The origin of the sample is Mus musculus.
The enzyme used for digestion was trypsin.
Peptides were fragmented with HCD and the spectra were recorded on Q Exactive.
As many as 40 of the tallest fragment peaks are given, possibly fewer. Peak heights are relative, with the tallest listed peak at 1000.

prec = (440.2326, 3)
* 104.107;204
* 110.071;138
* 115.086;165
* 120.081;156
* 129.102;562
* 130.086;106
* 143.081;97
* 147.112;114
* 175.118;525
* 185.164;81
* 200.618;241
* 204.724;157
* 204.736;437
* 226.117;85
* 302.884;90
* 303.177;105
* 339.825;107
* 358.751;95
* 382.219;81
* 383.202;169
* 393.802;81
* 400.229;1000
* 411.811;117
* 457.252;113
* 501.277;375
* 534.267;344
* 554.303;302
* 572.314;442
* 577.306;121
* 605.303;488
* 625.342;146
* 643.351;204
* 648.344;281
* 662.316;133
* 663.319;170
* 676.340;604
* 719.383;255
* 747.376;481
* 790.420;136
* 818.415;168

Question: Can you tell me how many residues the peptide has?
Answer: The peptide has 12 residues.

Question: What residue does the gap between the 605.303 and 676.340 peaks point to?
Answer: Gap 71.037: alanine (A), residue mass 71.037.

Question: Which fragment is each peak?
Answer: 175.118 y(1), 303.177 y(2), 400.229 y(3), 200.618 y(3)++, 501.277 y(4), 572.314 y(5), 643.351 y(6), 534.267 b(4), 605.303 b(5), 676.340 b(6), 747.376 b(7), 818.415 b(8), 382.219 y(3)-H2O, 383.202 y(3)-NH3, 554.303 y(5)-H2O, 625.342 y(6)-H2O, 577.306 y(11)-H2O++, 648.344 a(6), 719.383 a(7), 790.420 a(8), 115.086 int. AA-CO, 143.081 int. AA, 226.117 int. PQ, 120.081 F immonium

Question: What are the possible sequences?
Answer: FRTEAAAATPQR
Match confidence: 0.99

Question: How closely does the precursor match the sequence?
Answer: With a calculated m/z of 440.2336, the error comes to -2.3 ppm.

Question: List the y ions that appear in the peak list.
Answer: y1, y2, y3, y4, y5 and y6.

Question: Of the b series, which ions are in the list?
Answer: b4, b5, b6, b7 and b8.

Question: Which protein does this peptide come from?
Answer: BAG family molecular chaperone regulator 3 (Bag3, Q9JLV1), residues 124 to 135.